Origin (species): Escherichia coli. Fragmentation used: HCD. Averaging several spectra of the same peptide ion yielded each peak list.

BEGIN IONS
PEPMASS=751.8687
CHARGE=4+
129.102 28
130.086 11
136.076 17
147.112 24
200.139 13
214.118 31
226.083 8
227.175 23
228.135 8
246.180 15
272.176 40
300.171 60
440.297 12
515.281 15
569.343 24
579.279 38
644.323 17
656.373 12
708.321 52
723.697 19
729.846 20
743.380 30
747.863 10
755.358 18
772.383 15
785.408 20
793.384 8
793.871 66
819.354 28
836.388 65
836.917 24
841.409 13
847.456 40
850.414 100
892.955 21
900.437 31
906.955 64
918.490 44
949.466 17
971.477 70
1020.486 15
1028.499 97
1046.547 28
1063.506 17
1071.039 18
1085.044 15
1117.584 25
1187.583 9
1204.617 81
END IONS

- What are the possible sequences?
  1. RAVIESEN(deam)SAERDQLLENLQEGM(ox)EVK [99%]

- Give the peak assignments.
  147.112 [y1 +K], 246.180 [y2 +V], 579.279 [y5 +GM(ox)E], 708.321 [y6 +E], 836.388 [y7 +Q], 949.466 [y8 +L], 1063.506 [y9 +N], 440.297 [b4], 569.343 [b5 +E], 656.373 [b6 +S], 785.408 [b7 +E], 900.437 [b8 +N(deam)], 729.846 [b13 2+], 793.871 [b14 2+ +Q], 850.414 [b15 2+ +L], 906.955 [b16 2+ +L], 971.477 [b17 2+ +E], 1028.499 [b18 2+ +N], 1085.044 [b19 2+ +L], 723.697 [b19 3+], 129.102 [y1-H2O], 130.086 [y1-NH3], 515.281 [y5-CH4SO], 644.323 [y6-CH4SO], 772.383 [y7-CH4SO], 819.354 [y7-NH3], 841.409 [b15-H2O 2+], 200.139 [internal-NL-CO], 227.175 [internal-LL], 228.135 [internal-NL]

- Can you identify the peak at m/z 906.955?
  For m/z 906.955, the assignment is b16 2+: the first 16 residues (RAVIESENSAERDQLL), charge 2+.